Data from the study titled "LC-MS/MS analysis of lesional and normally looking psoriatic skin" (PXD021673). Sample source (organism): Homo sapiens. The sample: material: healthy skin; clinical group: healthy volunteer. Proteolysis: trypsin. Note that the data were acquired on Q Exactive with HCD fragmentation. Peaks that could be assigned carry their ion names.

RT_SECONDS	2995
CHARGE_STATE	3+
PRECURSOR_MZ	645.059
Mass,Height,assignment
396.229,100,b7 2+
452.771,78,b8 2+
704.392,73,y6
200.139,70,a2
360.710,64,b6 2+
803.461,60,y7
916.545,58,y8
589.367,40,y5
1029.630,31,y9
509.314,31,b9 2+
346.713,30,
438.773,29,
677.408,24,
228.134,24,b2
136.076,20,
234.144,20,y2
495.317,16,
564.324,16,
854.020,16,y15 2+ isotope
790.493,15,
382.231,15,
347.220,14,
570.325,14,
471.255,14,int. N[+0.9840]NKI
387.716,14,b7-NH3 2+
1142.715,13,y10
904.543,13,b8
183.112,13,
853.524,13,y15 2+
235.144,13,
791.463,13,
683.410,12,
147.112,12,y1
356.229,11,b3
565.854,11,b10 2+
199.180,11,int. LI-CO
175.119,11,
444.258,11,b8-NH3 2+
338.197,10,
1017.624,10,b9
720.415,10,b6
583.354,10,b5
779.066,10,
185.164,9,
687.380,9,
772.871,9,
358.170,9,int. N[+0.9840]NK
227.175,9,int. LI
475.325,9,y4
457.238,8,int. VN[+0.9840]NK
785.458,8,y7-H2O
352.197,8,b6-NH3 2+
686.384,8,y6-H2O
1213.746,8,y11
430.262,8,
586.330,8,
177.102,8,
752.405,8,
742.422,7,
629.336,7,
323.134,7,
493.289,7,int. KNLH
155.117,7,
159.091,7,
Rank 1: NLKNLHALILVN[+0.9840]NKISK
Confidence in the match: very likely, 90%
Other candidates: NLKNLHALILVNN[+0.9840]KISK - long shot, 10%
Positional isomers that this scan does not fully resolve.
Molecular formula: C87H153N25O24
Calculated monoisotopic mass: 1932.1520 Da
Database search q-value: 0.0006
Protein match: Decorin (DCN, P07585)
Neutral mass: 1932.155 Da
Order taken from the database: N1-L2, N4-L5, K14-I15